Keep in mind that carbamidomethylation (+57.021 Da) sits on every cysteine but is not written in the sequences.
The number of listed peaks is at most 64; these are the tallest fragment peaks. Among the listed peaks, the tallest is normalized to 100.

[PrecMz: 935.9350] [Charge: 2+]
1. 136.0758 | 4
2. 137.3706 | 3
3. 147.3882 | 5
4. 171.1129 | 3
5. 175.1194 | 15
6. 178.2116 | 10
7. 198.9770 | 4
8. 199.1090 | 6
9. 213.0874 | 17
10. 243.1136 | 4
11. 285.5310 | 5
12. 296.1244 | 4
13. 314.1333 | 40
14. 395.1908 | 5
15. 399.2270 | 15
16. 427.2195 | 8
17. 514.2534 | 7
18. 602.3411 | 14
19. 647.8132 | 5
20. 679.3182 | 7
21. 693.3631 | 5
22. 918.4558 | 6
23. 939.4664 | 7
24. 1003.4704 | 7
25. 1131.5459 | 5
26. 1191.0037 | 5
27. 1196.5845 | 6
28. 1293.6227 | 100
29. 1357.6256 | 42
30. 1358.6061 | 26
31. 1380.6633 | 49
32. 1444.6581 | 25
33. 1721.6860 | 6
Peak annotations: Imm-Y = 136.08, a2 = 171.11, y1 = 175.12, b2 = 199.11, b3-H2O = 296.12, b3 = 314.13, a4 = 399.23, b4 = 427.22, b5 = 514.25, y10++ = 679.32, y5 = 693.36, y7-CH4SO = 939.47, y7 = 1003.47, y10-CH4SO = 1293.62, y10 = 1357.63, y11-CH4SO = 1380.66, y11 = 1444.66
Putative IDs:
#1 TPDLSPEQYM[+15.9949]QYNIR, probability 0.99
Modified residues: oxidation on M10
Molecular formula: C81H123N21O28S
Calculated monoisotopic mass: 1869.8567 Da
Mass error: -0.7 ppm
Intensity explained: 73%
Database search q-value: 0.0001
Measured neutral mass: 1869.855 Da

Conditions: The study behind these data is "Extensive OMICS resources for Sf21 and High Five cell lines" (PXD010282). The study covers Spodoptera frugiperda and Trichoplusia ni. Experimental condition: strain: High Five; material: cells; extract: tryptic peptides, high pH reversed-phase prefractionated; method: MaxQuant Andromeda peak list, HCD FTMS. The peptides result from digestion with trypsin. Fragments with a clear isotope pattern were recalculated as singly charged ions.